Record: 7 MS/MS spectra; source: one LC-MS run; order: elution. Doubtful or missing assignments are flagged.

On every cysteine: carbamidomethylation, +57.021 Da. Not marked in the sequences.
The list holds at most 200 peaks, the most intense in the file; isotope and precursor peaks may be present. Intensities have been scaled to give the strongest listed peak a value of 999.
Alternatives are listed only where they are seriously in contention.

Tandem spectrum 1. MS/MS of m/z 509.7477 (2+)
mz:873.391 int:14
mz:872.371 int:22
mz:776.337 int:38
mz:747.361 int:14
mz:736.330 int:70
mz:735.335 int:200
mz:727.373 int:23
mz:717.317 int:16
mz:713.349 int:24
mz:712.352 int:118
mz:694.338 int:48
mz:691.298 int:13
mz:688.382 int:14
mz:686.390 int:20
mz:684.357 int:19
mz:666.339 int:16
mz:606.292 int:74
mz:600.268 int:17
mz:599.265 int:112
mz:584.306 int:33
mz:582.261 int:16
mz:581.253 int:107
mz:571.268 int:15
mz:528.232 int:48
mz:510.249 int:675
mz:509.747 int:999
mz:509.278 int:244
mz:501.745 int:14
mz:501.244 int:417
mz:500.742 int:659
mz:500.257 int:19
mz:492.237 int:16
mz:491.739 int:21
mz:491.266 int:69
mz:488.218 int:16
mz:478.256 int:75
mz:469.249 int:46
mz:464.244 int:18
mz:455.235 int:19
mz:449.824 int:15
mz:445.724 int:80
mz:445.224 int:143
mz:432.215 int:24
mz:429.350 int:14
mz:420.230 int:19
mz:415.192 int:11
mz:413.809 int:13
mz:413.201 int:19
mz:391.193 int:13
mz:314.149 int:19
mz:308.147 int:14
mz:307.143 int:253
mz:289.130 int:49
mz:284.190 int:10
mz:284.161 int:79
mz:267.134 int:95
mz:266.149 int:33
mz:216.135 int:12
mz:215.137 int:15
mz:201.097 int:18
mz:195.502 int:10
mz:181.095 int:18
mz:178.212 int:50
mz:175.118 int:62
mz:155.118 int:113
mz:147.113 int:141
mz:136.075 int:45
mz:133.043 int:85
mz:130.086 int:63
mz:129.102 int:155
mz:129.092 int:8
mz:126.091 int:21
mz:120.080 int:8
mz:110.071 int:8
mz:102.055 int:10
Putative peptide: [Delta:H(2)C(2)]-EKEDAICK (good, 90%)
Matched peaks: 102.06 (Imm-E) | 129.10 (y1-H2O) | 130.09 (y1-NH3) | 133.04 (Imm-C(cam)) | 147.11 (y1) | 266.15 (b2-H2O) | 267.13 (b2-NH3) | 284.16 (b2) | 289.13 (y2-H2O) | 307.14 (y2) | 308.15 (y2 isotope) | 413.20 (b3) | 420.23 (y3) | 432.22 (y7^2) | 491.27 (y4) | 500.74 (prec-H2O^2) | 501.24 (prec-H2O^2 isotope) | 501.75 (prec-H2O^2 2nd isotope) | 509.75 (prec^2) | 510.25 (prec^2 isotope) | 528.23 (b4) | 571.27 (a5) | 581.25 (b5-H2O) | 582.26 (b5-H2O isotope) | 599.27 (b5) | 600.27 (b5 isotope) | 606.29 (y5) | 684.36 (a6) | 694.34 (b6-H2O) | 712.35 (b6) | 713.35 (b6 isotope) | 717.32 (y6-H2O) | 735.34 (y6)

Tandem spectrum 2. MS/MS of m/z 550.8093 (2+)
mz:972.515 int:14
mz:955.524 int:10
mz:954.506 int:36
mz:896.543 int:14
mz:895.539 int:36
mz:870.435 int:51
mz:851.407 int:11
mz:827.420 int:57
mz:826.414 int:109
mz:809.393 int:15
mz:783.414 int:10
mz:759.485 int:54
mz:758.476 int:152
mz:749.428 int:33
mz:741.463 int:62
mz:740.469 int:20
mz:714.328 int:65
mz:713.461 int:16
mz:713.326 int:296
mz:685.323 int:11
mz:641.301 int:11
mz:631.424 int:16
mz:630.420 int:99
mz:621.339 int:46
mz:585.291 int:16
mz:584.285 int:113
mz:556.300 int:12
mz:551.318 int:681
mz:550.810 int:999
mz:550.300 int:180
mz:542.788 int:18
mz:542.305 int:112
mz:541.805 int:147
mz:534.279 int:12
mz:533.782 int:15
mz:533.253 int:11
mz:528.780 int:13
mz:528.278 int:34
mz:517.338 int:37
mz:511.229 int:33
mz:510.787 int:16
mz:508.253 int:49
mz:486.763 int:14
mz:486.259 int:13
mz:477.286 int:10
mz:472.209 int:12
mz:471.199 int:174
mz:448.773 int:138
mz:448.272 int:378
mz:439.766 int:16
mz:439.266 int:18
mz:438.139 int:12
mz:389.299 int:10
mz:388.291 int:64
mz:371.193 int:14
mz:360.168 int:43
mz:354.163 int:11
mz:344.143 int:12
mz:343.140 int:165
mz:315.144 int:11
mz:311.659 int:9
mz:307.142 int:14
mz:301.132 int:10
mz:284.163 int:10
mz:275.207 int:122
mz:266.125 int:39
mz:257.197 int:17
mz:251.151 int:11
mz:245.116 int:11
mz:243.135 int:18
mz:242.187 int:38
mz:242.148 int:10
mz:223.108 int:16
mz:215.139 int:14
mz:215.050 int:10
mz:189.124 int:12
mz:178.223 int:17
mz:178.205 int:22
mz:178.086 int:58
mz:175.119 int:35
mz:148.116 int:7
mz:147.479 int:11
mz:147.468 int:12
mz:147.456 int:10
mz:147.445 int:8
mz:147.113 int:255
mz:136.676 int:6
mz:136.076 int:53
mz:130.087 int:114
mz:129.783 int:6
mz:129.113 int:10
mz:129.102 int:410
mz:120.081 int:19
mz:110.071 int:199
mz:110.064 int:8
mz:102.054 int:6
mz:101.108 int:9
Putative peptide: [Acetyl]-YHQLEIKK (good, 90%)
Matched peaks: 101.11 (Imm-K) | 102.05 (Imm-E) | 110.07 (Imm-H) | 129.10 (y1-H2O) | 130.09 (y1-NH3) | 136.08 (Imm-Y) | 147.11 (y1) | 178.09 (a1) | 215.14 (LE-CO internal) | 242.15 (QL internal) | 242.19 (IK internal) | 243.14 (LE internal) | 257.20 (y2-H2O) | 266.13 (HQ internal) | 275.21 (y2) | 315.14 (a2) | 343.14 (b2) | 344.14 (b2 isotope) | 371.19 (QLE internal) | 388.29 (y3) | 439.27 (y7-H2O^2) | 439.77 (y7-H2O^2 isotope) | 448.27 (y7^2) | 448.77 (y7^2 isotope) | 471.20 (b3) | 508.25 (HQLE internal) | 517.34 (y4) | 541.81 (prec-H2O^2) | 542.31 (prec-H2O^2 isotope) | 550.81 (prec^2) | 584.29 (b4) | 585.29 (b4 isotope) | 630.42 (y5) | 631.42 (y5 isotope) | 713.33 (b5) | 714.33 (b5 isotope) | 740.47 (y6-H2O) | 758.48 (y6) | 759.49 (y6 isotope) | 809.39 (b6-NH3) | 826.41 (b6) | 827.42 (b6 isotope) | 895.54 (y7) | 896.54 (y7 isotope) | 954.51 (b7)

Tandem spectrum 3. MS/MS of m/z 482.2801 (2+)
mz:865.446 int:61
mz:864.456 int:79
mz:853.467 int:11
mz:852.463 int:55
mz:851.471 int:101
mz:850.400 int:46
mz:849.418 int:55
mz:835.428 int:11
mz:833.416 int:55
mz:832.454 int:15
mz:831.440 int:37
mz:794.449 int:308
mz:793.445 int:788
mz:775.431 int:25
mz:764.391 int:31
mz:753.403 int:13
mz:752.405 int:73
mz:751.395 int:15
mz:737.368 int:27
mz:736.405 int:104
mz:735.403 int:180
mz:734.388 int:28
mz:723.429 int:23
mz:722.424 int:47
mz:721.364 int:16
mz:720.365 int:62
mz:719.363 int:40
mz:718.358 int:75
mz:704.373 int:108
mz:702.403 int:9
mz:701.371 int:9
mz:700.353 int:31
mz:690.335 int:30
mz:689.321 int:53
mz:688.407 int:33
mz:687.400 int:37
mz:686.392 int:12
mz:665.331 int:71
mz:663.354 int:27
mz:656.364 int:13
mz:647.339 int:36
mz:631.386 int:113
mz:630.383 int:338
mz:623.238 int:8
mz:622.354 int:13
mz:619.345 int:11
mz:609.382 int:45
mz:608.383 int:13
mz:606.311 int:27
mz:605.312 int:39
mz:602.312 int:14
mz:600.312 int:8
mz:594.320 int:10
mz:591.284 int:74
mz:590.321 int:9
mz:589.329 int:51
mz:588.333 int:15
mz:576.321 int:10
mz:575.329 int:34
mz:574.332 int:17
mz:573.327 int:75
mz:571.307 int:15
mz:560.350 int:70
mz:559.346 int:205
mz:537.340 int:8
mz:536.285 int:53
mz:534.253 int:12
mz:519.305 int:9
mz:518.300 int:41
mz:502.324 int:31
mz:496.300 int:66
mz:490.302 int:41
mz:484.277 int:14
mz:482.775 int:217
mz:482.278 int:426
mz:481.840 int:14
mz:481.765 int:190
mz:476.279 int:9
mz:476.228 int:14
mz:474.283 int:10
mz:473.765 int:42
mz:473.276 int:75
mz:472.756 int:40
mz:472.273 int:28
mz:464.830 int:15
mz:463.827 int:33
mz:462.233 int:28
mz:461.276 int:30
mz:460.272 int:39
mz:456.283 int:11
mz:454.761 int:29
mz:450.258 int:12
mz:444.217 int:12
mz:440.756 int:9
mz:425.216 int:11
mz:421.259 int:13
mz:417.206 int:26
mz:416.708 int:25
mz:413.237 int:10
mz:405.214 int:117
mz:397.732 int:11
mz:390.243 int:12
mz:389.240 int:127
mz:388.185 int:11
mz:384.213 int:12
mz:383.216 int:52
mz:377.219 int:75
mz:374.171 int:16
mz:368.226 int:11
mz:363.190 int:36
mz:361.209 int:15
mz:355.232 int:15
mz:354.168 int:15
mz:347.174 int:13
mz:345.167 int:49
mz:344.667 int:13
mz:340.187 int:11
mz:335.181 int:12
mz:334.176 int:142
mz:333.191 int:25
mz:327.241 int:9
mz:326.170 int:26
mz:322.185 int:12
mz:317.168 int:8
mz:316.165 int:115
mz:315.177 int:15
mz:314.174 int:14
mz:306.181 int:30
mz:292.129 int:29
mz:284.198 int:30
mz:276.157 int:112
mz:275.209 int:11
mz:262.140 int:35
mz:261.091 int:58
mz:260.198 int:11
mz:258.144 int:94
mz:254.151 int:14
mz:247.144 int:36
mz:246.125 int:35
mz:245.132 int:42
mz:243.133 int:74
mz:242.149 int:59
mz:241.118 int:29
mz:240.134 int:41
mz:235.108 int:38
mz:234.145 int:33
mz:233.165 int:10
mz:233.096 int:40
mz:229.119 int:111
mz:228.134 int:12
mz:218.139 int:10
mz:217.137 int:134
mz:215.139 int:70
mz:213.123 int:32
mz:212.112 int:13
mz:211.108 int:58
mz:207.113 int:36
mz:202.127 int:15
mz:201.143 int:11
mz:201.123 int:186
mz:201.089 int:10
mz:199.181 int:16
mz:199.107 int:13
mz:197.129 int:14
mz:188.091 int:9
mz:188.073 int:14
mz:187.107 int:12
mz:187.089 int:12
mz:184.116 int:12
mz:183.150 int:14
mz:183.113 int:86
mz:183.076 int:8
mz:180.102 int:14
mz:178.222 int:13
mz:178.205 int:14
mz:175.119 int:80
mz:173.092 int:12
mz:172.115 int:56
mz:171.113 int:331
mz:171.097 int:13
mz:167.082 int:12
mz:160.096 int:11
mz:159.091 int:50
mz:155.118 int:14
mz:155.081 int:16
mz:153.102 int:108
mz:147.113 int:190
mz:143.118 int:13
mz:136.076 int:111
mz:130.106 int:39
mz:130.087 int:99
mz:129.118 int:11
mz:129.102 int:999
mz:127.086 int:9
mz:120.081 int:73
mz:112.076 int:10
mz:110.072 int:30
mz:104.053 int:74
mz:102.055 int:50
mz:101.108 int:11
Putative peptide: [Acetyl]-KYAGLLEK (good, 90%)
Matched peaks: 101.11 (Imm-K) | 102.06 (Imm-E) | 129.10 (y1-H2O) | 130.09 (y1-NH3) | 130.11 (y1-H2O isotope) | 136.08 (Imm-Y) | 143.12 (a1) | 147.11 (y1) | 171.11 (b1) | 172.12 (b1 isotope) | 242.15 (AGL internal) | 258.14 (y2-H2O) | 276.16 (y2) | 284.20 (GLL internal) | 292.13 (YAG internal) | 306.18 (a2) | 316.17 (b2-H2O) | 317.17 (b2-H2O isotope) | 334.18 (b2) | 335.18 (b2 isotope) | 355.23 (AGLL internal) | 377.22 (a3) | 388.19 (b3-NH3) | 389.24 (y3) | 390.24 (y3 isotope) | 405.21 (b3) | 413.24 (GLLE internal) | 462.23 (b4) | 473.28 (prec-H2O^2) | 473.77 (prec-NH3^2) | 482.28 (prec^2) | 482.78 (prec^2 isotope) | 502.32 (y4) | 559.35 (y5) | 560.35 (y5 isotope) | 630.38 (y6) | 631.39 (y6 isotope) | 775.43 (y7-H2O) | 793.45 (y7) | 794.45 (y7 isotope)

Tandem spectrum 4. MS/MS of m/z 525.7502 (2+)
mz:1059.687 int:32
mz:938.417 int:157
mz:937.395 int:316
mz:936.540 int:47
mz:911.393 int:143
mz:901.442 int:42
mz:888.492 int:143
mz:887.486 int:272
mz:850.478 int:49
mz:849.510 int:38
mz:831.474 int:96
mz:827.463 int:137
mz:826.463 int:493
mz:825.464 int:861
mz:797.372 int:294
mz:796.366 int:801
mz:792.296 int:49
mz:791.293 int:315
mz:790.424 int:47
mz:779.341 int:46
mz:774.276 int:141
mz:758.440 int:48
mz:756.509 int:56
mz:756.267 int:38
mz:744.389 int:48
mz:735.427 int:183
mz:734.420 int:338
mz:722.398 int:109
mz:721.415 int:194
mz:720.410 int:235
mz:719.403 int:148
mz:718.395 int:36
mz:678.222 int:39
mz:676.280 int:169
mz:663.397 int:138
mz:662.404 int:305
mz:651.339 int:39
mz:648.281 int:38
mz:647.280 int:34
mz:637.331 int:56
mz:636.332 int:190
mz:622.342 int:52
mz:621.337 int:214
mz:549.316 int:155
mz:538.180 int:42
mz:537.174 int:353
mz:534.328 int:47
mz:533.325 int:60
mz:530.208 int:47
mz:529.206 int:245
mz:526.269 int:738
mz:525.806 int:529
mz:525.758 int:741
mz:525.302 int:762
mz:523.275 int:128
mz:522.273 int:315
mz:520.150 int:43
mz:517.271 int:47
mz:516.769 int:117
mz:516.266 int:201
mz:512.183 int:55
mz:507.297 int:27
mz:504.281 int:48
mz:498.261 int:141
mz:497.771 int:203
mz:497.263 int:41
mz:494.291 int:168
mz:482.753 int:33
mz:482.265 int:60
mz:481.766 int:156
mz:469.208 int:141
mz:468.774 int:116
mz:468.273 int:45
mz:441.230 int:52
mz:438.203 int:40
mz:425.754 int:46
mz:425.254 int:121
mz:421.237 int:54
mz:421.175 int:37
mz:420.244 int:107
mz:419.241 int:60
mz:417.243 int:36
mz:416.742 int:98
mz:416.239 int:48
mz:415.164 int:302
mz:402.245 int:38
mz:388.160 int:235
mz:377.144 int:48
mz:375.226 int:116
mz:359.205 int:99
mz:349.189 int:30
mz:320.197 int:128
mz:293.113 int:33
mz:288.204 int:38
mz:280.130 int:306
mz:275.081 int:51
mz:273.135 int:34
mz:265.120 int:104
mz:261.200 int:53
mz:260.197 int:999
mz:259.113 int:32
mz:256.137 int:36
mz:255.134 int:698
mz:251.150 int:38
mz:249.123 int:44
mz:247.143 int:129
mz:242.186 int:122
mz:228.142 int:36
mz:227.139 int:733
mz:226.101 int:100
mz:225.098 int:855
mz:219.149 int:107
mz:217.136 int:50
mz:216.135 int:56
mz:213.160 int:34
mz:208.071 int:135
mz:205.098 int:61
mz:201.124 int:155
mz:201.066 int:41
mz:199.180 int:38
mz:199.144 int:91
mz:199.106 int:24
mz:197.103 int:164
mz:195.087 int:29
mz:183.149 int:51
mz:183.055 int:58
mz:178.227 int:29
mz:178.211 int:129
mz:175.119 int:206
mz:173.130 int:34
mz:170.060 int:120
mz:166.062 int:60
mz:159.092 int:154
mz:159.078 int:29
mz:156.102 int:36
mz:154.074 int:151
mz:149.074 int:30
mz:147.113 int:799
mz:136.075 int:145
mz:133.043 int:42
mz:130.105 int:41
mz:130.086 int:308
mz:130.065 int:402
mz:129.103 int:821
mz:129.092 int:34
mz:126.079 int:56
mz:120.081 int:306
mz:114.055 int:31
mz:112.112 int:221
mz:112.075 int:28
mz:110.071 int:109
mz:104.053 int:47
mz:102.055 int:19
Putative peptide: [Delta:H(2)C(2)]-LDCNFDIK (good, 90%)
Matched peaks: 112.11 (a1) | 120.08 (Imm-F) | 129.10 (y1-H2O) | 130.09 (y1-NH3) | 130.11 (y1-H2O isotope) | 133.04 (Imm-C(cam)) | 147.11 (y1) | 227.14 (a2) | 228.14 (a2 isotope) | 242.19 (y2-H2O) | 255.13 (b2) | 256.14 (b2 isotope) | 260.20 (y2) | 261.20 (y2 isotope) | 375.23 (y3) | 377.14 (NFD internal) | 415.16 (b3) | 504.28 (y4-H2O) | 512.18 (b4-NH3) | 529.21 (b4) | 530.21 (b4 isotope) | 537.17 (DCNF internal) | 538.18 (DCNF internal isotope) | 636.33 (y5) | 637.33 (y5 isotope) | 648.28 (a5) | 676.28 (b5) | 774.28 (b6-NH3) | 779.34 (y6-NH3) | 791.29 (b6) | 792.30 (b6 isotope) | 796.37 (y6) | 797.37 (y6 isotope) | 911.39 (y7)

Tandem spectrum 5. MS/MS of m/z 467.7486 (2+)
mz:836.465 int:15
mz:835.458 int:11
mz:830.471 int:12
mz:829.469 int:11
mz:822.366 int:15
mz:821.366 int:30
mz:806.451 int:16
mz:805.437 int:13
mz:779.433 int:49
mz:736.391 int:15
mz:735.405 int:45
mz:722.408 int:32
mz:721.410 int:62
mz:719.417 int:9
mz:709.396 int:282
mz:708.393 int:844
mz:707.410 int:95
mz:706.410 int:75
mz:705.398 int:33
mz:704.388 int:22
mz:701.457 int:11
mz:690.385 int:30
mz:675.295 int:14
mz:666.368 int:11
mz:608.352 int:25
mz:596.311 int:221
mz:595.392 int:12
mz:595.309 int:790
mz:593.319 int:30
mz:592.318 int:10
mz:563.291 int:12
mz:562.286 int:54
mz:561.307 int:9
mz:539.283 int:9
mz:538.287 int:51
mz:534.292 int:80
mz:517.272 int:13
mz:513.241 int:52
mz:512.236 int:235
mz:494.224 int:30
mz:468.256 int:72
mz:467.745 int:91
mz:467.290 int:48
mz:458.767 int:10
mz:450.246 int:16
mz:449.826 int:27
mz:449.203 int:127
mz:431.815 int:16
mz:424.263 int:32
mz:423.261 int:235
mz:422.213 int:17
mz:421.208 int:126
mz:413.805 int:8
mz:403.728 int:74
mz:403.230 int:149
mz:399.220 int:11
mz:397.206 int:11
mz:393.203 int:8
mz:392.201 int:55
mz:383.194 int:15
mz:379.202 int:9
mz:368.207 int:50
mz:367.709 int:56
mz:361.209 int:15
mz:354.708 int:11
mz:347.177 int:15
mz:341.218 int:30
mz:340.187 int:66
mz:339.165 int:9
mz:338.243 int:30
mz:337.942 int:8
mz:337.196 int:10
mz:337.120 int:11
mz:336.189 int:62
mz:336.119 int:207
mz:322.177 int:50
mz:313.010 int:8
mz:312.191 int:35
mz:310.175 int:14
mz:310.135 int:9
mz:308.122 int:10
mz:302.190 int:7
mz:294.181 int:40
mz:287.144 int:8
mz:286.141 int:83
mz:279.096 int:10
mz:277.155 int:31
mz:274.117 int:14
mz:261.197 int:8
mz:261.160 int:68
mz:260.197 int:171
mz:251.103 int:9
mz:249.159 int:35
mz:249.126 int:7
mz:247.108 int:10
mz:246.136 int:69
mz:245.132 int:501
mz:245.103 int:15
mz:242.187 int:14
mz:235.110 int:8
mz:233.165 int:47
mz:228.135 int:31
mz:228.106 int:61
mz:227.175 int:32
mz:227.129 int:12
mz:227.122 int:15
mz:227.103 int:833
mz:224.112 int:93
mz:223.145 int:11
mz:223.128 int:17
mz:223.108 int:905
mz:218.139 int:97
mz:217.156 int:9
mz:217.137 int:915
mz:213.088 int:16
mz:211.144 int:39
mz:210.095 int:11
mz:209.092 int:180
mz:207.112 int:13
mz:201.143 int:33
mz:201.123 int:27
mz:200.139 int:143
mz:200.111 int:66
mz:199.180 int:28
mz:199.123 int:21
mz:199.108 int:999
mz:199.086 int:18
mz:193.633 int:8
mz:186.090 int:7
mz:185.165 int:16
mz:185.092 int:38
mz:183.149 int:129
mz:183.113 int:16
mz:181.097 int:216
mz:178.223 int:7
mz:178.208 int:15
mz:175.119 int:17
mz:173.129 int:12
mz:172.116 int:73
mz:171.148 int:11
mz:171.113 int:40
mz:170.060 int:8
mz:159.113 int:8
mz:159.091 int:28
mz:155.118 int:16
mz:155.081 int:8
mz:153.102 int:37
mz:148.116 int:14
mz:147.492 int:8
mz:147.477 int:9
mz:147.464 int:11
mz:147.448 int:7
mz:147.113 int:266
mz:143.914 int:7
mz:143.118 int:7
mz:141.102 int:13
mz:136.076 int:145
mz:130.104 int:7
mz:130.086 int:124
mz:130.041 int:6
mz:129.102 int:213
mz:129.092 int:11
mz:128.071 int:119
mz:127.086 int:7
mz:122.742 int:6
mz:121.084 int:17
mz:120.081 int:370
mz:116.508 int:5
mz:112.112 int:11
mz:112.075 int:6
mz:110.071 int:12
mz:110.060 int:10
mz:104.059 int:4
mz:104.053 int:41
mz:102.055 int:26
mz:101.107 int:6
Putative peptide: [Delta:H(2)C(2)]-EALGDYLK (fair, 80%)
Matched peaks: 101.11 (Imm-K) | 102.06 (Imm-E) | 128.07 (a1) | 129.10 (y1-H2O) | 130.09 (y1-NH3) | 130.10 (y1-H2O isotope) | 136.08 (Imm-Y) | 143.12 (LG-CO internal) | 147.11 (y1) | 171.11 (LG internal) | 199.11 (a2) | 200.11 (a2 isotope) | 209.09 (b2-H2O) | 210.10 (b2-H2O isotope) | 227.10 (b2) | 242.19 (y2-H2O) | 249.16 (YL-CO internal) | 251.10 (DY-CO internal) | 260.20 (y2) | 261.20 (y2 isotope) | 277.16 (YL internal) | 279.10 (DY internal) | 286.14 (LGD internal) | 287.14 (LGD internal isotope) | 312.19 (a3) | 322.18 (b3-H2O) | 336.12 (GDY internal) | 337.12 (GDY internal isotope) | 340.19 (b3) | 397.21 (b4) | 423.26 (y3) | 424.26 (y3 isotope) | 449.20 (LGDY internal) | 467.75 (prec^2) | 494.22 (b5-H2O) | 512.24 (b5) | 513.24 (b5 isotope) | 538.29 (y4) | 595.31 (y5) | 596.31 (y5 isotope) | 675.30 (b6) | 690.39 (y6-H2O) | 708.39 (y6) | 709.40 (y6 isotope) | 779.43 (y7)

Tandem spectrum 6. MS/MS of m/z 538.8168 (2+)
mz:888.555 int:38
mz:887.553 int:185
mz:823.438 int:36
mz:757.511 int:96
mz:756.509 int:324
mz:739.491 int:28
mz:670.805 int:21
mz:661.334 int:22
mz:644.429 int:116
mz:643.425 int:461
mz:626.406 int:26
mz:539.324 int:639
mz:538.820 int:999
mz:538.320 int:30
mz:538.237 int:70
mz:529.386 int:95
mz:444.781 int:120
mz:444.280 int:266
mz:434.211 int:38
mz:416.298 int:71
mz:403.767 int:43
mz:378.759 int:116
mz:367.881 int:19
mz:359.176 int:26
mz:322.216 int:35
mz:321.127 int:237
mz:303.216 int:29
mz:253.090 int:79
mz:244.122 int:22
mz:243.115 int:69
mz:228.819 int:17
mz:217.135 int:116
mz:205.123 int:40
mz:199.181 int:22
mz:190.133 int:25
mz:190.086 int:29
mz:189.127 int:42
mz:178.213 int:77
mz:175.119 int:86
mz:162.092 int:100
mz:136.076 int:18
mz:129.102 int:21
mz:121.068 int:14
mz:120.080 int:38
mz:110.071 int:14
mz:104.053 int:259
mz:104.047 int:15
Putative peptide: [Acetyl]-FMINLLKR (good, 85%)
Matched peaks: 104.05 (Imm-M) | 120.08 (Imm-F) | 162.09 (a1) | 175.12 (y1) | 190.09 (b1) | 303.22 (y2) | 321.13 (b2) | 322.22 (y5^2) | 359.18 (MIN internal) | 378.76 (y6^2) | 416.30 (y3) | 434.21 (b3) | 444.28 (y7^2) | 444.78 (y7^2 isotope) | 529.39 (y4) | 538.82 (prec^2) | 539.32 (prec^2 isotope) | 643.43 (y5) | 644.43 (y5 isotope) | 661.33 (b5) | 756.51 (y6) | 757.51 (y6 isotope) | 887.55 (y7) | 888.56 (y7 isotope)

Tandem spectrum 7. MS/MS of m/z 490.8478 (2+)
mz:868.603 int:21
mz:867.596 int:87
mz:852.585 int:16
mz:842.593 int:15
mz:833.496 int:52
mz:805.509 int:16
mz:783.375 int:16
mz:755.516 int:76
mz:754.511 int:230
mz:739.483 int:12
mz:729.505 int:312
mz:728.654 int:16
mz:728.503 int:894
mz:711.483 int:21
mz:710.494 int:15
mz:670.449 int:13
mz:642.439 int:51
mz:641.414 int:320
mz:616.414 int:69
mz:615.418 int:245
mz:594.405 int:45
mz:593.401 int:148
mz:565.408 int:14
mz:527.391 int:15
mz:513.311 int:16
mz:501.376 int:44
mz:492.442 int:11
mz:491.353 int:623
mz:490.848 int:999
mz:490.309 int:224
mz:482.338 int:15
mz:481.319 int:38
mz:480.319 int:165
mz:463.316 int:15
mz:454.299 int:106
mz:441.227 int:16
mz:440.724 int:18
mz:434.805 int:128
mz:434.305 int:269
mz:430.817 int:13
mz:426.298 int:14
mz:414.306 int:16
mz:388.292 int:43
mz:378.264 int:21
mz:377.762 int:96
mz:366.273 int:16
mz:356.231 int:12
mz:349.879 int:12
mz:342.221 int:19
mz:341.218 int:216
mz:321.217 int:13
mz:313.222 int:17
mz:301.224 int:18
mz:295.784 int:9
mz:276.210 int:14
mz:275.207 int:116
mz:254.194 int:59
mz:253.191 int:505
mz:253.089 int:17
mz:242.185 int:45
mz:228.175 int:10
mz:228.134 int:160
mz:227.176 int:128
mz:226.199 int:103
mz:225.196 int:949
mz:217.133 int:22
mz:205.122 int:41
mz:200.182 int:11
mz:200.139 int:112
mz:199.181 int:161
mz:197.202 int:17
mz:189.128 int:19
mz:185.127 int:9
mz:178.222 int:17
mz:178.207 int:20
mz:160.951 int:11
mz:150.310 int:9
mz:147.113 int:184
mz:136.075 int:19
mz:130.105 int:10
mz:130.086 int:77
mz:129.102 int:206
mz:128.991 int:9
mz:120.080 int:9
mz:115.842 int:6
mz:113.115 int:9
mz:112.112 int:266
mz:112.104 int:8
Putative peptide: no confident match

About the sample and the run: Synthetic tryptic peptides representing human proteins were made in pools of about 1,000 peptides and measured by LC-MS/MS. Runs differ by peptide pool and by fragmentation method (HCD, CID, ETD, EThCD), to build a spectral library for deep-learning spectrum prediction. The sample: run type: standard; material: synthetic tryptic peptide pool. Acquisition details: instrument Orbitrap Fusion ETD, fragmentation HCD. Origin: chemical peptide synthesis.